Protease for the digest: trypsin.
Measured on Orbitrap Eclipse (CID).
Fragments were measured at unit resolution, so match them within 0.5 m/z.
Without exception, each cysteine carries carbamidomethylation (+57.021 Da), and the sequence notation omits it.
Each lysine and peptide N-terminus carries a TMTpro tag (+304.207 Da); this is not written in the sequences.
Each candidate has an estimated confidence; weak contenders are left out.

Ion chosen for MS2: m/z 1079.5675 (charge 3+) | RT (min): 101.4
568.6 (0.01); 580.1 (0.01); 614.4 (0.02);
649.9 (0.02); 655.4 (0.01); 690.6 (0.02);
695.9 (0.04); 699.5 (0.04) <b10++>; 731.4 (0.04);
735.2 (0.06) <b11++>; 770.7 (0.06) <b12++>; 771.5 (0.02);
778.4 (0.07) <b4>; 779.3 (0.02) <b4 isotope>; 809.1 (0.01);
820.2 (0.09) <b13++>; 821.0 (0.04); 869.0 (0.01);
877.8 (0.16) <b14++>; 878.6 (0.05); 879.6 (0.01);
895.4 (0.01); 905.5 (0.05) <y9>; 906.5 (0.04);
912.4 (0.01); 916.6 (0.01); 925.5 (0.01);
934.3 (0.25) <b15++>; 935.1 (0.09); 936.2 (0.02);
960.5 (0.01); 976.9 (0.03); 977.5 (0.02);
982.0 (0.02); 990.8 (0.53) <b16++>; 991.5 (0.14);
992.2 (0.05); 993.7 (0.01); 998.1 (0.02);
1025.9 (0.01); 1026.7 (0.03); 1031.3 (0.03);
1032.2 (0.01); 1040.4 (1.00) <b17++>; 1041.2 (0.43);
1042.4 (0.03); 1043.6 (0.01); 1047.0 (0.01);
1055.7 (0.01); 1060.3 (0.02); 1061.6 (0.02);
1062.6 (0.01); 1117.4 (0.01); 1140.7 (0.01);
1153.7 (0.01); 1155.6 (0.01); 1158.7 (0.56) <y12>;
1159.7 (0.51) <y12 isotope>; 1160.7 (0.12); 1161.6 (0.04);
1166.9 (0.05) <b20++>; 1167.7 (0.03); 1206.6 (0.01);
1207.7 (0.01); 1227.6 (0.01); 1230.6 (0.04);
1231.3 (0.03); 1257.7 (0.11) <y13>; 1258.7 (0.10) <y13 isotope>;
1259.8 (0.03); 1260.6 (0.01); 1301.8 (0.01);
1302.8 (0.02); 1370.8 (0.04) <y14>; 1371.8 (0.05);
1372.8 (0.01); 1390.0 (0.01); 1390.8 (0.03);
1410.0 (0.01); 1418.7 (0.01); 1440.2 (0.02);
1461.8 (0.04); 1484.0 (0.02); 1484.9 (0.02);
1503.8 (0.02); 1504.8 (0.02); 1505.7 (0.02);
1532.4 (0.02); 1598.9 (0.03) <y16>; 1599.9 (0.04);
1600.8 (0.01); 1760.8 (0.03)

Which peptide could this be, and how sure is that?
DNEDGPQHTVAAVDLLVPGVGELFGGGLR
How sure: very high

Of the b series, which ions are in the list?
b4, b10, b11, b12, b13, b14, b15, b16, b17 and b20.

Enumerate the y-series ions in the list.
y9, y12, y13, y14 and y16.